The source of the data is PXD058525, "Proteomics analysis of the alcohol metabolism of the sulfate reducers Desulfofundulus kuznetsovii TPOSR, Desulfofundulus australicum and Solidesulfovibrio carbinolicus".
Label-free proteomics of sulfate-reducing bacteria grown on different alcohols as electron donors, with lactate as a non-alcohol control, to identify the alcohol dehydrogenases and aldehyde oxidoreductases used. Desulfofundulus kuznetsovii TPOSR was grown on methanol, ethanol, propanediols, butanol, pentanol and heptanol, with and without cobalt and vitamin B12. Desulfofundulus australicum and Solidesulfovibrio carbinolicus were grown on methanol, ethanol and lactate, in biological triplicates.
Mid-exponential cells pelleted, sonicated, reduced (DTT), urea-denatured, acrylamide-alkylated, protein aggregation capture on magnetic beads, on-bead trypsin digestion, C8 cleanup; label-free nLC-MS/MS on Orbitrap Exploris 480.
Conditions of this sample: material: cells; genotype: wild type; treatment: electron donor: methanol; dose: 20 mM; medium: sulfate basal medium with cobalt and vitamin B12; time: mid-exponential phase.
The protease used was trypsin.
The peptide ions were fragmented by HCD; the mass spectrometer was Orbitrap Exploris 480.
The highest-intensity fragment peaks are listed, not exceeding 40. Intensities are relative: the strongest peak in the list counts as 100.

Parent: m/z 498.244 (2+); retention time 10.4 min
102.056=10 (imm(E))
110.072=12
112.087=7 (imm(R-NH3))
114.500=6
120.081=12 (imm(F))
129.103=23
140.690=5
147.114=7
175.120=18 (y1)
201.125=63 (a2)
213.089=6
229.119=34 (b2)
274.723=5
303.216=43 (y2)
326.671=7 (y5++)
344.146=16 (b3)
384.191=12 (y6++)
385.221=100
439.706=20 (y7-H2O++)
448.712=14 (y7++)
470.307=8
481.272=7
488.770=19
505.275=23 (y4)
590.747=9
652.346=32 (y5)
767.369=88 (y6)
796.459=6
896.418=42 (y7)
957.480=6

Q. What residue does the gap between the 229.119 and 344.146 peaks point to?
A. The distance between the peaks is 115.027, which fits the residue mass of aspartate (D), 115.027.

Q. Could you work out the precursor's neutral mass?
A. With 1.00728 as the proton mass, (m/z − 1.00728) × 2 = 994.473 Da.

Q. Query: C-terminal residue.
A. Arginine, written R.

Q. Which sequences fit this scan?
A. VEDFSDKR [99%]